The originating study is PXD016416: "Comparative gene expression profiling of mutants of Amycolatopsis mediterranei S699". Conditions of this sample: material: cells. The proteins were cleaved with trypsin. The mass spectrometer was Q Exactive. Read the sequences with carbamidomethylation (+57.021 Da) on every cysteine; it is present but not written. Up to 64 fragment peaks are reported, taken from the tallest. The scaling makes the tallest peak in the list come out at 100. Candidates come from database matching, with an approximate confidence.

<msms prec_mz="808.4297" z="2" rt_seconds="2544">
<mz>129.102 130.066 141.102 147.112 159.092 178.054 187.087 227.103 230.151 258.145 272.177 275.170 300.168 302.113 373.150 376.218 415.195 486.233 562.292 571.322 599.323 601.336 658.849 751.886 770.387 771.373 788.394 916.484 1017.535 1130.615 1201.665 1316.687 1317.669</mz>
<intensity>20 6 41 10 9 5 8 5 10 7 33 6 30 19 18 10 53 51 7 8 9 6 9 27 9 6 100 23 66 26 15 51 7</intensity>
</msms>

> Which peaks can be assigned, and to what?
147.112 [y1]; 275.170 [y2]; 376.218 [y3]; 562.292 [y4]; 788.394 [y6]; 916.484 [y7]; 1017.535 [y8]; 1130.615 [y9]; 1201.665 [y10]; 601.336 [y10++]; 1316.687 [y11]; 658.849 [y11++]; 751.886 [y12++]; 300.168 [b2]; 415.195 [b3]; 486.233 [b4]; 599.323 [b5]; 129.102 [y1-H2O]; 258.145 [y2-NH3]; 770.387 [y6-H2O]; 771.373 [y6-NH3]; 272.177 [a2]; 571.322 [a5]; 227.103 [internal-PE]; 230.151 [internal-TK]; 302.113 [internal-WD]; 373.150 [internal-WDA]; 159.092 [imm(W)]

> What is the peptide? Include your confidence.
  IWDAITKPEWTQK - high, 99%